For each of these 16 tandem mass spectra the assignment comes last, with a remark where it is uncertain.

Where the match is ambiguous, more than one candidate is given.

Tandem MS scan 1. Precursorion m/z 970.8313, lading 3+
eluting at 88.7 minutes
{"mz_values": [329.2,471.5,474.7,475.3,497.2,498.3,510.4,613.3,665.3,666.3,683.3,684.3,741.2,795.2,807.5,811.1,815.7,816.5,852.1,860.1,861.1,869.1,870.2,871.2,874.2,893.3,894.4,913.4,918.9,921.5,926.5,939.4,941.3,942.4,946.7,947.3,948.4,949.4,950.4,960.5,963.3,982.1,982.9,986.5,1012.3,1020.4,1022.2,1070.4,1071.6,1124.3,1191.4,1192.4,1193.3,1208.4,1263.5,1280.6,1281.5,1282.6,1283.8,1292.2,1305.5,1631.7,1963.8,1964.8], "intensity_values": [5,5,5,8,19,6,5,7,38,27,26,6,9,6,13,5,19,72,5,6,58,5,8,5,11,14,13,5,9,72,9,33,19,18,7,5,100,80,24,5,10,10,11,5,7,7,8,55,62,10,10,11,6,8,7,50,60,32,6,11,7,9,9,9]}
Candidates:
* (+229.16)-GAGPTGAEAEPLPTQLN(+0.98)GAPGEPAPAGPR 0.65
* anything else 0.35
Peak assignments: 329.2: y3; 497.2: y5; 665.3: y7; 948.4: y10; 474.7: y10++; 510.4: y11++; 815.7: y17++; 921.5: y19++; 613.3: b5; 741.2: b7; 941.3: b9; 1070.4: b10; 1280.6: b12; 946.7: b18++; 982.1: b19++; 913.4: a9; 498.3: y5 isotope

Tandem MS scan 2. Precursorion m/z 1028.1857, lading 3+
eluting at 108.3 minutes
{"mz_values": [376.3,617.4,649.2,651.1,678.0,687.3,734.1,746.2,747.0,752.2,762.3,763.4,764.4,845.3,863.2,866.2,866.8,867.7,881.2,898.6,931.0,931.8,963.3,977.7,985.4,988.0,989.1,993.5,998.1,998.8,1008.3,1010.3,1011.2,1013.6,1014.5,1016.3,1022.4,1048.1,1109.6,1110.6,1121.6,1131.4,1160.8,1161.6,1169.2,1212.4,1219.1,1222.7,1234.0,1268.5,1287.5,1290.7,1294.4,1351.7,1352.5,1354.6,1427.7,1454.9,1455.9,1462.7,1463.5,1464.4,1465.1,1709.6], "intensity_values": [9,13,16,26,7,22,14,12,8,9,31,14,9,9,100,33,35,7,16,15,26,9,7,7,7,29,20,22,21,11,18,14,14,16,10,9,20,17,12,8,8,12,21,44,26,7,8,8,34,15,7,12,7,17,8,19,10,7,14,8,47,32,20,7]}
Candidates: unknown

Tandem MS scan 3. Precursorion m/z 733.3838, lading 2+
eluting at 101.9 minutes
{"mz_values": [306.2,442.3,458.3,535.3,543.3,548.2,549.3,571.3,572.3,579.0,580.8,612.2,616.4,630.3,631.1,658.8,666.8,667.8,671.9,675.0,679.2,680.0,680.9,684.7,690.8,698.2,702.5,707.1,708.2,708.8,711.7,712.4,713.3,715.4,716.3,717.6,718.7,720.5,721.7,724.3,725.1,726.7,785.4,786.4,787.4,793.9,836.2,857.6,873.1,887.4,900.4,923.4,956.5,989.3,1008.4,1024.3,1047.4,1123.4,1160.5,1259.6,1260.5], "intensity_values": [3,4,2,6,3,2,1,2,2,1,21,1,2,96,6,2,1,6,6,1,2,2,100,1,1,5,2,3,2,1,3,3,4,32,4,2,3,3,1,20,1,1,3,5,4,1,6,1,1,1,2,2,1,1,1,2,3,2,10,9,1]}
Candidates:
* (+229.16)-LVTSPC(+57.02)C(+57.02)IVTS 0.99
Calculated mass: 1464.7519 Da
Backbone bonds with an ion: 7 of 10
Peptide ends: one end was not made by the enzyme
Peak assignments: 306.2: y3; 836.2: y7; 442.3: b2; 543.3: b3; 630.3: b4; 887.4: b6; 1047.4: b7; 1160.5: b8; 1259.6: b9; 724.3: prec-H2O++; 631.1: b4 isotope; 1260.5: b9 isotope

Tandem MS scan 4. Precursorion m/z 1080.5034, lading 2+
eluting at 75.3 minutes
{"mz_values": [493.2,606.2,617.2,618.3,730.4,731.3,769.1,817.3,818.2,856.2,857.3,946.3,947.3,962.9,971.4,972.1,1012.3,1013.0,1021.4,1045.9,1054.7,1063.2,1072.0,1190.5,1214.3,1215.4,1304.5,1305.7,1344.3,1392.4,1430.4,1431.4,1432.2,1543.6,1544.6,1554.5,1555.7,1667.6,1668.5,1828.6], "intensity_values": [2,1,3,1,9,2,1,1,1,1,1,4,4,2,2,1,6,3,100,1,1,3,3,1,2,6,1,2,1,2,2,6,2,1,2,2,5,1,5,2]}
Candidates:
* (+229.16)-SSNVLSEDQDSYLC(+57.02)NVT 0.90
Calculated mass: 2158.9891 Da
Backbone bonds with an ion: 6 of 16
Peptide ends: one end was not made by the enzyme
Peak assignments: 606.2: y5; 856.2: y7; 971.4: y8; 1214.3: y10; 1430.4: y12; 617.2: b4; 730.4: b5; 946.3: b7; 1304.5: b10; 618.3: b4 isotope; 731.3: b5 isotope

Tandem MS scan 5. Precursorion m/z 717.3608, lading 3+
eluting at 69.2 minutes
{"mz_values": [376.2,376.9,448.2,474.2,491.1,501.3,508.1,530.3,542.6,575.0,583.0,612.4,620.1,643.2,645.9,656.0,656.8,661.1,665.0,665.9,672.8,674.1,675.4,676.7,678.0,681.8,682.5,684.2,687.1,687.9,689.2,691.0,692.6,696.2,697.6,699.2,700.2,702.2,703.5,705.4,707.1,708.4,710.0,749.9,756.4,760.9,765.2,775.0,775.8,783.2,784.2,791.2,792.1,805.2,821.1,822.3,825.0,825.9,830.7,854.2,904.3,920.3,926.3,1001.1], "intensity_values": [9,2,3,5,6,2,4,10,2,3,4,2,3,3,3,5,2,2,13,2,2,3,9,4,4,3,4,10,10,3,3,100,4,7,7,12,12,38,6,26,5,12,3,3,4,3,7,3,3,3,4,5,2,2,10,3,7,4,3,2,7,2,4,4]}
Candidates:
* (+229.16)-TC(+47.98)TTVAFTQVNSEDK(+229.16) 0.85
* anything else 0.15
Calculated mass: 2149.0615 Da
Backbone bonds with an ion: 6 of 14
Peak assignments: 376.2: y1; 491.1: y2; 920.3: y6; 783.2: b5; 854.2: b6; 665.0: b10++; 474.2: y2-NH3; 689.2: y4-H2O; 675.4: y10-H2O++; 765.2: b5-H2O; 684.2: b4 or y10++; 821.1: y5 or b13-H2O++

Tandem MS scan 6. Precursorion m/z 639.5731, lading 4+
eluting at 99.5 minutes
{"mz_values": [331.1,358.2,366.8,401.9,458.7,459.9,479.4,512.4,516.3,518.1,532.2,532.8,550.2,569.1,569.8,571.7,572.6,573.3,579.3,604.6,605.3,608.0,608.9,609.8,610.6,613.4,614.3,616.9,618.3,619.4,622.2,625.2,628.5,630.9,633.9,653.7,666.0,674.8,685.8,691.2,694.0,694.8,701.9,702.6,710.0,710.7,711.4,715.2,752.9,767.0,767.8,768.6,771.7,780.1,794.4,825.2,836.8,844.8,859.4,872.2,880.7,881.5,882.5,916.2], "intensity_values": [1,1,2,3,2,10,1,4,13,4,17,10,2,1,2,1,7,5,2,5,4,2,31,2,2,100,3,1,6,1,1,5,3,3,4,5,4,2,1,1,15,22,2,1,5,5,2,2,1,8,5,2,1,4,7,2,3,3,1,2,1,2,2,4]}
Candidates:
* (+229.16)-ELGGESNFGDALLDAGESM(+57.02)K(+229.16) 0.35
* anything else 0.65
Peak assignments: 532.2: b8++; 618.3: b10++; 767.0: b13++

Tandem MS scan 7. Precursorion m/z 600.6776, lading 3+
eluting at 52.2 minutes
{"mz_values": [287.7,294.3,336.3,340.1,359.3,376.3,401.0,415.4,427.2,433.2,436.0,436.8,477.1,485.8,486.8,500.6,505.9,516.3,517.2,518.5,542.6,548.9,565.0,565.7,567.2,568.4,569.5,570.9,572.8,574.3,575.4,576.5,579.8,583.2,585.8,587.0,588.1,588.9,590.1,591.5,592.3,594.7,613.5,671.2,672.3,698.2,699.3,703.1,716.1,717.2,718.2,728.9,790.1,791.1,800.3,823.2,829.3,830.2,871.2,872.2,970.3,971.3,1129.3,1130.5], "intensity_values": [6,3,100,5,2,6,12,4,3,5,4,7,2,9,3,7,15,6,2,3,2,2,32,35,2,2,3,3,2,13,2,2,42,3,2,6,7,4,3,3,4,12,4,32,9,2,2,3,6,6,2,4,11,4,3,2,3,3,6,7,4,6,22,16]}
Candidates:
* (+229.16)-TADSVSPLEPPTK(+229.16) 0.85
* anything else 0.15
Calculated mass: 1799.0082 Da
Backbone bonds with an ion: 6 of 12
Peak assignments: 477.1: y2; 574.3: y3; 671.2: y4; 336.3: y4++; 800.3: y5; 401.0: y5++; 505.9: y7++; 703.1: b5; 790.1: b6; 1129.3: b9; 565.7: b9++; 594.7: prec-H2O+++; 575.4: y3 isotope; 672.3: y4 isotope; 791.1: b6 isotope; 1130.5: b9 isotope

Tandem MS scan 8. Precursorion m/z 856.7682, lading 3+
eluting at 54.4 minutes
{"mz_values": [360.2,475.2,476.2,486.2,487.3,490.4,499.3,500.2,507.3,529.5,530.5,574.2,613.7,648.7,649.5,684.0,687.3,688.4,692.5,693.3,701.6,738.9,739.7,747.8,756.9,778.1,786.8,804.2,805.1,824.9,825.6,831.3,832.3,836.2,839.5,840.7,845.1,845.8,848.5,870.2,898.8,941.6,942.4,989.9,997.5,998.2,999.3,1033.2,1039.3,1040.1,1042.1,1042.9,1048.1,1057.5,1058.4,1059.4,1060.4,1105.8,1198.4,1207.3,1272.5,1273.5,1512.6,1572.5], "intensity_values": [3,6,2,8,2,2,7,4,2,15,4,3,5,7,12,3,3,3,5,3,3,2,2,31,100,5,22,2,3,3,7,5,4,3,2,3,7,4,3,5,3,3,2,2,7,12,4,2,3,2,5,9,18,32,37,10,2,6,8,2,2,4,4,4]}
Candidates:
* K(+229.16)QPPTSEPMASQPEGSLVDGQR 0.95
Calculated mass: 2567.2853 Da
Backbone bonds with an ion: 11 of 21
Peak assignments: 360.2: y3; 475.2: y4; 574.2: y5; 687.3: y6; 831.3: y8; 1057.5: y10; 529.5: y10++; 1272.5: y12; 786.8: y15++; 1042.1: y20++; 486.2: b2; 997.5: b7; 499.3: b7++; 648.7: b10++; 692.5: b11++; 756.9: b12++; 805.1: b13++; 941.6: b16++; 998.2: b17++; 942.4: y9-H2O; 747.8: b12-H2O++ or b12-NH3++; 476.2: y4 isotope; 487.3: b2 isotope

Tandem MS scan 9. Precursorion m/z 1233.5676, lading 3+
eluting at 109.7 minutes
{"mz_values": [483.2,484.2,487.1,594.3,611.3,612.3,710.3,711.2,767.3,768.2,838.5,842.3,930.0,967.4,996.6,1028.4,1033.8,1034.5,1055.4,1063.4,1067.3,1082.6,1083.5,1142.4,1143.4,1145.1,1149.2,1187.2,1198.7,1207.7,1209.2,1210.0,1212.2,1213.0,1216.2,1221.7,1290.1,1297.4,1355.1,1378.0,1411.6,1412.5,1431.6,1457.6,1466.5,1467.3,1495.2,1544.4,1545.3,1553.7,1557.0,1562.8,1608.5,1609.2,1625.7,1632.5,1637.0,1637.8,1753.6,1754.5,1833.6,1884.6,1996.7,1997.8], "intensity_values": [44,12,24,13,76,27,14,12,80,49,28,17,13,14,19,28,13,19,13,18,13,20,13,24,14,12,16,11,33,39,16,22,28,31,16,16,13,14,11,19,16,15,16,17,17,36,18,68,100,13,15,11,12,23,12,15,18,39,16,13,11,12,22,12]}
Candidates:
* (+229.16)-AWPEEWGGPGEQAEELAGYEAEDEAGVQGPGPR as its M+1 isotope 0.75
* (+229.16)-AWPEEWGGPGEQ(+0.98)AEELAGYEAEDEAGVQGPGPR 0.15
Deamidation and a 13C precursor both add about 1 Da.
Peak assignments for the first candidate: 483.2: y5; 611.3: y6; 710.3: y7; 767.3: y8; 838.5: y9; 967.4: y10; 1082.6: y11; 1411.6: y14; 487.1: b2; 842.3: b5; 1028.4: b6; 1142.4: b8; 1553.7: b12; 1466.5: b25++; 1544.4: b27++; 1608.5: b28++; 1637.0: b29++; 594.3: y6-NH3; 1067.3: b7-H2O; 484.2: y5 isotope; 612.3: y6 isotope; 768.2: y8 isotope; 1083.5: y11 isotope; 1143.4: b8 isotope; 1412.5: y14 isotope

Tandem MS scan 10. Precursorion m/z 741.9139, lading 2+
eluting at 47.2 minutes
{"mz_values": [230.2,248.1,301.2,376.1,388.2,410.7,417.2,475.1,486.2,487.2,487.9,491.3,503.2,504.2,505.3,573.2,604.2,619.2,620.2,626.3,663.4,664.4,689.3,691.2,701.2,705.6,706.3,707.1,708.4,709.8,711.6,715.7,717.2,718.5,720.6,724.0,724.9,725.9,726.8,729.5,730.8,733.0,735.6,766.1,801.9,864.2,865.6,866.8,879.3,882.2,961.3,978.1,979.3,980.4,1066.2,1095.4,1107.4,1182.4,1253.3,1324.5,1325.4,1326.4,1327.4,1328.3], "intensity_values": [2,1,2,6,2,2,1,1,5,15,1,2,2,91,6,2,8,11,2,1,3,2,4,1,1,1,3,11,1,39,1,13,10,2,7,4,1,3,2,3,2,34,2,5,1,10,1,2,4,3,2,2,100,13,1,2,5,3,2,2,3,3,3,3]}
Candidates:
* (+229.16)-ASSELFN(+0.98)QK(+229.16) 0.99
Calculated mass: 1481.8132 Da
Backbone bonds with an ion: 7 of 8
Peak assignments: 376.1: y1; 504.2: y2; 619.2: y3; 766.1: y4; 879.3: y5; 1095.4: y7; 1182.4: y8; 604.2: b4; 717.2: b5; 864.2: b6; 979.3: b7; 1107.4: b8; 486.2: y2-H2O; 487.2: y2-NH3; 689.3: a5; 733.0: prec-H2O++; 505.3: y2 isotope; 620.2: y3 isotope; 980.4: b7 isotope

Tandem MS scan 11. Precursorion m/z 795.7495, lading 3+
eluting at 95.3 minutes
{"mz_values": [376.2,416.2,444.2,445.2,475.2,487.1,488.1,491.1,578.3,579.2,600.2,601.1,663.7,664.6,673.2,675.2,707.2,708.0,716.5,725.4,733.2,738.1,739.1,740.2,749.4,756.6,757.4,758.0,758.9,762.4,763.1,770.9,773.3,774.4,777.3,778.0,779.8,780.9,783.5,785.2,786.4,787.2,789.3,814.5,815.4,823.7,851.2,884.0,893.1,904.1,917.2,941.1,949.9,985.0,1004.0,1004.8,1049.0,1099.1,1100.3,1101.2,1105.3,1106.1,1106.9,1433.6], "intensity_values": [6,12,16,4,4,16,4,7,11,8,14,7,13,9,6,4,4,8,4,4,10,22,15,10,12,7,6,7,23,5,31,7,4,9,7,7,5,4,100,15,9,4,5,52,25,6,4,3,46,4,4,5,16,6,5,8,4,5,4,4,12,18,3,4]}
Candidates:
* (+229.16)-TLPPFPDEDDSNNILAQIR as its M+1 isotope 0.90
Calculated mass: 2383.2222 Da
Backbone bonds with an ion: 7 of 18
Peak assignments: 487.1: y4; 600.2: y5; 444.2: b2; 785.2: b5; 893.1: b14++; 949.9: b15++; 985.0: b16++; 1049.0: b17++; 1105.3: b18++; 416.2: y3 or a2; 445.2: b2 isotope; 488.1: y4 isotope; 601.1: y5 isotope; 786.4: b5 isotope

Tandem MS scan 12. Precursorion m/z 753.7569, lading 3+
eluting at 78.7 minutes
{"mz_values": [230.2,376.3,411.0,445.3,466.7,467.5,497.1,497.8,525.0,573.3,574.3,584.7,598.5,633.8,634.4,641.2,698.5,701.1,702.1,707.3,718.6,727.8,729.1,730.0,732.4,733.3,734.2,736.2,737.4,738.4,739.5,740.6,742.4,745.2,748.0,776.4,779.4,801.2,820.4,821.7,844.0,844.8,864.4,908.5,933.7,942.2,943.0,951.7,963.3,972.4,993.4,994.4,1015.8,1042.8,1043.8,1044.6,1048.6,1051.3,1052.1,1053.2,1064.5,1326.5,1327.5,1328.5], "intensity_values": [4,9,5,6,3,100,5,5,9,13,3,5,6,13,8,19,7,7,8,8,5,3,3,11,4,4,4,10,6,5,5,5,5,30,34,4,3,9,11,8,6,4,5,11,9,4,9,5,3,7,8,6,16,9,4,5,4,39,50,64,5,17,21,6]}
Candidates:
* (+229.16)-SQGAYQEAFDISK(+229.16)K(+229.16) 0.99
Calculated mass: 2258.2515 Da
Backbone bonds with an ion: 10 of 13
Peptide ends: one end was not made by the enzyme
Peak assignments: 376.3: y1; 820.4: y3; 933.7: y4; 467.5: y4++; 1048.6: y5; 525.0: y5++; 598.5: y6++; 633.8: y7++; 698.5: y8++; 844.0: y10++; 908.5: y12++; 445.3: b2; 573.3: b4; 736.2: b5; 864.4: b6; 993.4: b7; 1064.5: b8; 1326.5: b10; 943.0: b13++; 748.0: prec-H2O+++; 574.3: b4 isotope; 994.4: b7 isotope

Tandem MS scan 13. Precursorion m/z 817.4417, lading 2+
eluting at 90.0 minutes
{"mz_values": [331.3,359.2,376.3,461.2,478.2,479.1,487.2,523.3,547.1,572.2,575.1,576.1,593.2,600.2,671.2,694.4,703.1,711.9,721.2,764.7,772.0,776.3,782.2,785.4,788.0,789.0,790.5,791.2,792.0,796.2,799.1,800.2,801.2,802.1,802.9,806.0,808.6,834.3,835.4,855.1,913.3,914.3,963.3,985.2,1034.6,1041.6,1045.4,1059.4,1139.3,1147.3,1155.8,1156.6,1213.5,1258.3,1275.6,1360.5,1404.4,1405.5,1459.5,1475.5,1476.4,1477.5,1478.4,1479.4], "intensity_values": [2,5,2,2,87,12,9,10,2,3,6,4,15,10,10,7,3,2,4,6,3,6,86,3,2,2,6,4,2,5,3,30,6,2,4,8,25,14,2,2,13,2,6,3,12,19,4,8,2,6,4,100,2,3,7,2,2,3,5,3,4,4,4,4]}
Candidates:
* (+229.16)-EQLAELQN(+0.98)GFVR 0.98
Calculated mass: 1632.8674 Da
Backbone bonds with an ion: 11 of 11
Peak assignments: 478.2: y4; 593.2: y5; 721.2: y6; 834.3: y7; 963.3: y8; 1034.6: y9; 1147.3: y10; 1275.6: y11; 359.2: b1; 487.2: b2; 600.2: b3; 671.2: b4; 800.2: b5; 913.3: b6; 1041.6: b7; 1156.6: b8; 1213.5: b9; 1360.5: b10; 1459.5: b11; 461.2: y4-NH3; 575.1: y5-H2O; 782.2: b5-H2O; 331.3: a1; 572.2: a3; 808.6: prec-H2O++; 479.1: y4 isotope; 801.2: b5 isotope; 835.4: y7 isotope; 914.3: b6 isotope

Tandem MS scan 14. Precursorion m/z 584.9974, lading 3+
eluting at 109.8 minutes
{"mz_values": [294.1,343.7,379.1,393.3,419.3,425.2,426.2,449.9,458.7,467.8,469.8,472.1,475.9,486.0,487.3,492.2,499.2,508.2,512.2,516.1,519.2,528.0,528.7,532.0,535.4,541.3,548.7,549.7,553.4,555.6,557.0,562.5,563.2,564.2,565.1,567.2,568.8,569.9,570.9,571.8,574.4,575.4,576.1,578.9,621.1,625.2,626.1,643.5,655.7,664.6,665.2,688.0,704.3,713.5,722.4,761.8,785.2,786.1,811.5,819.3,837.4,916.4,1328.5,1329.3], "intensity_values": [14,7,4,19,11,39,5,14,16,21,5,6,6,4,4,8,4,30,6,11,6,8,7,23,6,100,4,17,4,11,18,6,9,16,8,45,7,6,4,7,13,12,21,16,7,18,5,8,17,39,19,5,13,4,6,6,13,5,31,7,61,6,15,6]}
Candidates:
* (+229.16)-FTFPDPPPLSPPVL 0.90
Calculated mass: 1751.9701 Da
Backbone bonds with an ion: 8 of 13
Peptide ends: one end was not made by the enzyme
Peak assignments: 425.2: y4; 512.2: y5; 837.4: b5; 419.3: b5++; 467.8: b6++; 516.1: b7++; 621.1: b9++; 1328.5: b10; 664.6: b10++; 713.5: b11++; 761.8: b12++; 811.5: b13++; 655.7: b10-H2O++; 625.2: y6 or b3; 578.9: prec-H2O+++; 426.2: y4 isotope; 1329.3: b10 isotope

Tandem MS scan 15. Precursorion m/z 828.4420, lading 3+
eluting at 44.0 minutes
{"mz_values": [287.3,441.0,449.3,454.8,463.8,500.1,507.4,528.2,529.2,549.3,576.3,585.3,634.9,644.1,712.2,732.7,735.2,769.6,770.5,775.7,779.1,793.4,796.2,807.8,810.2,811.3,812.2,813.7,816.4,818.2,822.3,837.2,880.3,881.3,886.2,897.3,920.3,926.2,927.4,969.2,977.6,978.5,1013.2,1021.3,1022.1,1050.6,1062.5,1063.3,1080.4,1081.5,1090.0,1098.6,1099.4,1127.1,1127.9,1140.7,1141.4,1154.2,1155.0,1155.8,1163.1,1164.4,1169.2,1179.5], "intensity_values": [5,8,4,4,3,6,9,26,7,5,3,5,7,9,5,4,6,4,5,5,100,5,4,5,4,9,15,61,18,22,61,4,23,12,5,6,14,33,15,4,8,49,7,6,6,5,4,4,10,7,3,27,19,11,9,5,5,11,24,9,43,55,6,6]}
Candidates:
* (+229.16)-GPGSPSVDSSSVVTVPRPSTPSR as its M+1 isotope 0.99
Calculated mass: 2481.3026 Da
Backbone bonds with an ion: 11 of 22
Peak assignments: 644.1: y6; 897.3: y8; 779.1: y15++; 978.5: y19++; 1021.3: y20++; 1098.6: y22++; 441.0: b3; 528.2: b4; 712.2: b6; 811.3: b7; 926.2: b8; 1013.2: b9; 1062.5: b20++; 1155.0: b22++; 880.3: y8-NH3; 1080.4: y10-NH3; 920.3: b17++ or y18-H2O++; 822.3: prec-H2O+++; 881.3: y8-NH3 isotope; 927.4: b8 isotope; 1081.5: y10-NH3 isotope

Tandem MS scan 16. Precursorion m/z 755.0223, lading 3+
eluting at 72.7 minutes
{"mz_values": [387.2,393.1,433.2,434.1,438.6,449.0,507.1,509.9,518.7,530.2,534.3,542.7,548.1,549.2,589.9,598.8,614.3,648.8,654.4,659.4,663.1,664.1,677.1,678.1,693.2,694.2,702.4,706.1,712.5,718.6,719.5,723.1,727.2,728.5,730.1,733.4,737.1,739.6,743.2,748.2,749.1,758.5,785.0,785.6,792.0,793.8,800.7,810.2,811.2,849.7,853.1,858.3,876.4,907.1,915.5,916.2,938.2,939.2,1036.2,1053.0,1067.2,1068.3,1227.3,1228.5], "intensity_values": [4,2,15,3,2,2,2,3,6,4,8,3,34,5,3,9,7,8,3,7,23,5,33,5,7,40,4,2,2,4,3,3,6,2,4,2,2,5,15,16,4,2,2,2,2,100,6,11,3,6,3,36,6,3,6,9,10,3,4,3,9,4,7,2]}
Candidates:
* (+229.16)-YNGVFQEC(+57.02)C(+57.02)QAED(+57.02)K(+229.16) 0.90
Calculated mass: 2262.0451 Da
Backbone bonds with an ion: 11 of 13
Peak assignments: 548.1: y2; 677.1: y3; 748.2: y4; 1036.2: y6; 598.8: y7++; 727.2: y9++; 800.7: y10++; 393.1: b1; 507.1: b2; 810.2: b5; 938.2: b6; 1067.2: b7; 1227.3: b8; 694.2: b9++; 793.8: b11++; 858.3: b12++; 663.1: b4 or y8++; 549.2: y2 isotope; 678.1: y3 isotope; 749.1: y4 isotope; 811.2: b5 isotope; 939.2: b6 isotope; 1068.3: b7 isotope; 1228.5: b8 isotope

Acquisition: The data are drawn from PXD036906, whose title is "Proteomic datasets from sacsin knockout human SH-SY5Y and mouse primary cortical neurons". Sample organism: Mus musculus. The peptides come from proteins digested with trypsin. Fragmentation by CID. Expect fragment mass errors of up to 0.5 m/z.